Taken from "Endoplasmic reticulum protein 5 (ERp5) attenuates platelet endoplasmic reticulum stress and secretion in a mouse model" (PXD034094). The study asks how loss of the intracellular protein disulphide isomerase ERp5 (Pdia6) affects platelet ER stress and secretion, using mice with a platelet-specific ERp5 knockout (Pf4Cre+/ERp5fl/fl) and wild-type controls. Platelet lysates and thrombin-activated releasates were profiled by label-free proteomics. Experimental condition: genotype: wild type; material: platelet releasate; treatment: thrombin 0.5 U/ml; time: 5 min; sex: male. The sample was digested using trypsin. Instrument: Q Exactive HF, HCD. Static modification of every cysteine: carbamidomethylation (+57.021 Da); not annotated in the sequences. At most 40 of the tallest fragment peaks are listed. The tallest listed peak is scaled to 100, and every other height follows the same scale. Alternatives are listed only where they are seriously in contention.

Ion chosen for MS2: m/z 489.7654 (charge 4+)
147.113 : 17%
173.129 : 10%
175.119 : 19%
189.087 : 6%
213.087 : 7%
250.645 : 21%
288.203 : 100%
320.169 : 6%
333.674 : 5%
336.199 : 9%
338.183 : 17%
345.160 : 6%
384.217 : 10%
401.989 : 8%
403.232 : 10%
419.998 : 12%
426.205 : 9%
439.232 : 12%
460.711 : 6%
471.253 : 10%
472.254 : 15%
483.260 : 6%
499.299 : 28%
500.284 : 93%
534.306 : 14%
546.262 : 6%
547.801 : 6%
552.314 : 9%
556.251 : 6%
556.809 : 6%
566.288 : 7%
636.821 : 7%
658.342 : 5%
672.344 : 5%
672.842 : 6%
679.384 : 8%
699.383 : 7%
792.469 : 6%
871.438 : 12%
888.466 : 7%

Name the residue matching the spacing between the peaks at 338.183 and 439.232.
The spacing of 101.049 matches threonine (T), whose residue mass is 101.048.

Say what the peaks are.
173.129 a(2) | 175.119 y(1) | 213.087 PN[+0.9840] internal | 250.645 y(4)²⁺ | 288.203 y(2) | 320.169 b(3)-H2O | 338.183 b(3) | 345.160 LCA internal | 403.232 y(3) | 439.232 b(4) | 483.260 y(4)-NH3 | 500.284 y(4) | 534.306 b(5)-H2O | 547.801 b(10)-H2O²⁺ | 552.314 b(5) | 556.809 b(10)²⁺ | 636.821 b(11)²⁺ | 672.344 b(12)²⁺ | 672.842 b(12)²⁺ 13C | 699.383 b(6) | 871.438 b(8)

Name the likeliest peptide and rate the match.
SLHTLFGDKLCAIPN[+0.9840]LR [99%]